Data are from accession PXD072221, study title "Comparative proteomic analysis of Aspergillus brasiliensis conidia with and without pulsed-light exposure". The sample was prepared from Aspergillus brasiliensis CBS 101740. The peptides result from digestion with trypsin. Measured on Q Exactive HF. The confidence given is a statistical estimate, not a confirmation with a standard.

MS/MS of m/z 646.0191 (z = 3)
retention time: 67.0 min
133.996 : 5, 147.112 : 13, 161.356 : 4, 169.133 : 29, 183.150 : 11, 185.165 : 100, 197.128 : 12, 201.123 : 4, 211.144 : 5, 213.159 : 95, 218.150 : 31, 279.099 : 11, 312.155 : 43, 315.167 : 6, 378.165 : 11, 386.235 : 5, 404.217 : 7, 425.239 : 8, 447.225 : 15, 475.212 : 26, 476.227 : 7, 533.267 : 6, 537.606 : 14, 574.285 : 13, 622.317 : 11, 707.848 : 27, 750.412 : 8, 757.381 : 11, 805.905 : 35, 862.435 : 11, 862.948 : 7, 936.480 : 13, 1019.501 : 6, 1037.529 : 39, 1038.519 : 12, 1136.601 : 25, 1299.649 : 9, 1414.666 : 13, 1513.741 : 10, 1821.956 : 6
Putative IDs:
1. IVLPVDYVTADKFAADAK (0.99)
Modifications: none | Theoretical neutral mass: 1935.0353 Da | Share of listed intensity explained: 87% | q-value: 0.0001 | From protein: Phosphoglycerate kinase (ASPBRDRAFT_121608, A0A1L9UQT3) | Position in protein: 280-297
Fragment matches:
147.112: y1
218.150: y2
404.217: y4
622.317: y6
750.412: y7
936.480: y9
1037.529: y10
1136.601: y11
1299.649: y12
1414.666: y13
707.848: y13(2+)
1513.741: y14
757.381: y14(2+)
805.905: y15(2+)
537.606: y15(3+)
862.435: y16(2+)
213.159: b2
201.123: y2-NH3
315.167: y3-H2O
1019.501: y10-H2O
185.165: a2
169.133: int PV-CO
183.150: int LP-CO
197.128: int PV
211.144: int LP
279.099: int DY
312.155: int PVD
378.165: int VDY
425.239: int LPVD
574.285: int PVDYV